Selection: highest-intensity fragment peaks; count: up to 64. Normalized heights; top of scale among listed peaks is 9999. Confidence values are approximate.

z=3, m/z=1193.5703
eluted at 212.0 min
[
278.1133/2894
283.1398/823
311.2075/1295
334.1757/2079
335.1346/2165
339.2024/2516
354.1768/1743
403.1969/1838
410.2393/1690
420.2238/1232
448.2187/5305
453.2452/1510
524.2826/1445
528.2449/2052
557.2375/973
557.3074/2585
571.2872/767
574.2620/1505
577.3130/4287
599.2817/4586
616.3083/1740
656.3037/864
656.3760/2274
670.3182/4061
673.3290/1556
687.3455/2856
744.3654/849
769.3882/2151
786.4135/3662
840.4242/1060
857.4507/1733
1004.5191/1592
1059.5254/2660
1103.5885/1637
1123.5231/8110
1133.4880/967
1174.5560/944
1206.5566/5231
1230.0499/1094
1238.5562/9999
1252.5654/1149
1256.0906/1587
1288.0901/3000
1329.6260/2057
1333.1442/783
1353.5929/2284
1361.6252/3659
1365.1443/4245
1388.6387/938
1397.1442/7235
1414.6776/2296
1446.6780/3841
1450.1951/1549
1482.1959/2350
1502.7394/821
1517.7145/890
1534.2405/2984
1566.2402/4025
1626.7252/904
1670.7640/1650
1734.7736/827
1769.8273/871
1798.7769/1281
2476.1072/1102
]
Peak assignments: 1238.56 = y21++, 1123.52 = y9+, 1397.14 = y24++, 448.22 = b4+, 1206.56 = y21-CH4SO++, 599.28 = b6-NH3+, 577.31 = y4+, 1365.14 = y24-CH4SO++, 670.32 = b7-NH3+, 1566.24 = y28++, 1446.68 = y25++, 786.41 = b8+, 1361.63 = y23++, 1288.09 = y22++, 1534.24 = y28-CH4SO++, 278.11 = YN internal, 687.35 = b7+, 1059.53 = y9-CH4SO+, 557.31 = PAAVAF internal, 339.20 = PAAV internal, 1482.20 = y26++, 1414.68 = y25-CH4SO++, 335.13 = GYN internal, 769.39 = b8-NH3+, 334.18 = b3+, 1329.63 = y23-CH4SO++, 528.24 = b5-NH3+, 354.18 = NPAA internal, 616.31 = b6+, 857.45 = b9+, 410.24 = PAAVA internal, 1103.59 = b11+, 1004.52 = b10+, 1256.09 = y22-CH4SO++, 1450.20 = y26-CH4SO++, 1798.78 = y15+, 420.22 = a4+, 1252.57 = y10+, 2476.11 = y21+, 1230.05 = y21-NH3++, 840.42 = b9-NH3+, 1133.49 = y19++, 1388.64 = y24-NH3++, 1626.73 = y13+, 1517.71 = y27++, 1734.77 = y15-CH4SO+, 283.14 = NPA internal
Peptide: IGYNPAAVAFVPISGWHGDNM(ox)LEPSTNM(ox)PWFK
Estimated confidence: 90%
Next best: none
Elemental formula: C165H236N40O46S2
Theoretical neutral mass: 3577.6799 Da
Precursor mass error: +2.6 ppm
Share of listed intensity explained: 85%
Bond coverage: 15 of 31
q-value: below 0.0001
Measured neutral mass: 3577.689 Da
Order not fixed by the main ion series: I1-Y3, P12-I13, S14-H17, G18-D19, N20-L22, P24-M28, P29-K32

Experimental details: Taxonomy: Drosophila melanogaster. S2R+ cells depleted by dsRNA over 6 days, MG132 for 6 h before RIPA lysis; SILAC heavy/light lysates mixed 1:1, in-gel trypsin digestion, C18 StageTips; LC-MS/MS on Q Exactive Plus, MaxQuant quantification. Protein cleavage by trypsin. Instrument = Q Exactive Plus; fragmentation = HCD.